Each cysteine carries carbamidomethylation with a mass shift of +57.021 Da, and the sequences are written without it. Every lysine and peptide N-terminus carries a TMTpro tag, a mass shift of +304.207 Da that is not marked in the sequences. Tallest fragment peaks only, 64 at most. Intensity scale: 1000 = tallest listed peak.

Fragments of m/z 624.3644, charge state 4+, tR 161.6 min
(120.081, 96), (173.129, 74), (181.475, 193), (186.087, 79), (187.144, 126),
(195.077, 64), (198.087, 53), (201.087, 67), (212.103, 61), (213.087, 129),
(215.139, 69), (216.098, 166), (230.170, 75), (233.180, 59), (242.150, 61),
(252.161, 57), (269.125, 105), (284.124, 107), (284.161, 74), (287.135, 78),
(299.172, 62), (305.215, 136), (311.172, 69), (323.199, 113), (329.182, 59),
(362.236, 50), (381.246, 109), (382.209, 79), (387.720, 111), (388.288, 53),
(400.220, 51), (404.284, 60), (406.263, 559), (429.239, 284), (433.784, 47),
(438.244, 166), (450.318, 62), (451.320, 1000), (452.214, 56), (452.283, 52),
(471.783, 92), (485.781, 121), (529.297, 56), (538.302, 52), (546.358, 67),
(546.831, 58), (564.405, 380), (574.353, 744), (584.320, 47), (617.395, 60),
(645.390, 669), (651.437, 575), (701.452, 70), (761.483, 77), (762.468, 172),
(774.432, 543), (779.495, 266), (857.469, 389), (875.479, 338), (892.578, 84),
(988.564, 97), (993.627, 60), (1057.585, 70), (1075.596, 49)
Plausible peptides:
- TPAAETLSQLGQTLQSLK [firm, 99%]
PTMs: only the fixed ones | Molecular formula: C97[13C]14H190N24[15N]4O35 | Error: -0.6 ppm | Matched intensity: 74% | Cleavages seen: 13 of 17 | Neutral mass: 2493.428 Da | Residues the ladder does not order: P2-A3, Q9-Q12
Interpreted peaks:
(120.081, 96) "none", (173.129, 74) "none", (181.475, 193) "none", (186.087, 79) "internal GQ", (187.144, 126) "internal TL-CO",
(195.077, 64) "none", (198.087, 53) "internal SQ-H2O", (201.087, 67) "internal AE", (212.103, 61) "none", (213.087, 129) "none",
(215.139, 69) "internal TL", (216.098, 166) "internal SQ", (230.170, 75) "none", (233.180, 59) "none", (242.150, 61) "internal QL",
(252.161, 57) "none", (269.125, 105) "internal GQT-H2O", (284.124, 107) "none", (284.161, 74) "none", (287.135, 78) "internal GQT",
(299.172, 62) "internal QLG", (305.215, 136) "tag ion", (311.172, 69) "internal LSQ-H2O", (323.199, 113) "none", (329.182, 59) "internal LSQ",
(362.236, 50) "none", (381.246, 109) "y4-H2O 2+", (382.209, 79) "none", (387.720, 111) "none", (388.288, 53) "none",
(400.220, 51) "internal LGQT", (404.284, 60) "none", (406.263, 559) "b1", (429.239, 284) "none", (433.784, 47) "none",
(438.244, 166) "none", (450.318, 62) "none", (451.320, 1000) "y1", (452.214, 56) "none", (452.283, 52) "none",
(471.783, 92) "none", (485.781, 121) "none", (529.297, 56) "none", (538.302, 52) "none", (546.358, 67) "a3",
(546.831, 58) "none", (564.405, 380) "y2", (574.353, 744) "b3", (584.320, 47) "none", (617.395, 60) "a4",
(645.390, 669) "b4", (651.437, 575) "y3", (701.452, 70) "none", (761.483, 77) "y4-H2O", (762.468, 172) "y4-NH3",
(774.432, 543) "b5", (779.495, 266) "y4", (857.469, 389) "b6-H2O", (875.479, 338) "b6", (892.578, 84) "y5",
(988.564, 97) "b7", (993.627, 60) "y6", (1057.585, 70) "b8-H2O", (1075.596, 49) "b8"

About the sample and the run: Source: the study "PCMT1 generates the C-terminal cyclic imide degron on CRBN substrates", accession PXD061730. Species listed for the study: Homo sapiens and Mus musculus. Digestion was done with trypsin. MS instrument: Orbitrap Eclipse | fragmentation: HCD.